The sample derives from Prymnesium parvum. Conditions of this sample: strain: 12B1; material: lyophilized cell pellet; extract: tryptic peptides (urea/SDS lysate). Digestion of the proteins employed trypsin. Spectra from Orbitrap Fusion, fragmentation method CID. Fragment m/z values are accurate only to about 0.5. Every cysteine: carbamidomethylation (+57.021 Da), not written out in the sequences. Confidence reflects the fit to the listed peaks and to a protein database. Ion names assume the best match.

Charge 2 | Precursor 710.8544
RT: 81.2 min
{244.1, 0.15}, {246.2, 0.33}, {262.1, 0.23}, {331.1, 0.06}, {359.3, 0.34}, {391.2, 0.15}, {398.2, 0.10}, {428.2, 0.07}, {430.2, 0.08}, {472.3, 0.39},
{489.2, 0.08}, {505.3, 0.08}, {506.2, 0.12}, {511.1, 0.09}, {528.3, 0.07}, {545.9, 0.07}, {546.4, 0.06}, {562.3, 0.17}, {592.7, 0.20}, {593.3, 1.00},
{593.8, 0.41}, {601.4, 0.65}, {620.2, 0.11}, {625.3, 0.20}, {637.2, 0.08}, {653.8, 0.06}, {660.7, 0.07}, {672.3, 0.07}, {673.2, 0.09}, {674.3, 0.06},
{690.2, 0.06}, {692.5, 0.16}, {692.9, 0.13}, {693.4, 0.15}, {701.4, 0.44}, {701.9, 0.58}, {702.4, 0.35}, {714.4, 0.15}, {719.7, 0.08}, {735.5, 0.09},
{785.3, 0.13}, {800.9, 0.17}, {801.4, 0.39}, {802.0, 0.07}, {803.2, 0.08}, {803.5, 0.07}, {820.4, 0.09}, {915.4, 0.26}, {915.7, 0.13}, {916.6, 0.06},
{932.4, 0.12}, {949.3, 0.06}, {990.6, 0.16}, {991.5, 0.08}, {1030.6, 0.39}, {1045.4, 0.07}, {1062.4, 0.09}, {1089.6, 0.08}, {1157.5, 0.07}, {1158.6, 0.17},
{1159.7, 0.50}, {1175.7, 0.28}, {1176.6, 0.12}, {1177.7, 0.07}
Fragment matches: 246.2 is y2 +AR; 359.3 is y3 +I; 472.3 is y4 +L; 601.4 is y5 +E; 714.4 is y6 +I; 801.4 is y7 +S; 915.4 is y8 +N; 1030.6 is y9 +D; 1159.7 is y10 +E; 262.1 is b2 +FN; 391.2 is b3 +E; 506.2 is b4 +D; 620.2 is b5 +N; 820.4 is b7 +SI; 1062.4 is b9 +EL; 1175.7 is b10 +I; 244.1 is b2-H2O; 489.2 is b4-NH3; 690.2 is b6-NH3; 932.4 is b8-NH3; 1045.4 is b9-NH3; 1157.5 is b10-H2O; 1158.6 is b10-NH3; 701.9 is precursor-H2O^2; 1176.6 is b10 M+1
Call: FNEDNSIELIAR
Estimated probability: 99%
PTMs: none | Formula: C61H97N17O22 | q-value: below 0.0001 | Protein: Serine/threonine-protein phosphatase (AB1Y20_017213, A0AB34IBV5) | Position in protein: 246-257 | Organism: Prymnesium parvum | Order not shown by the fragments: F1-N2, A11-R12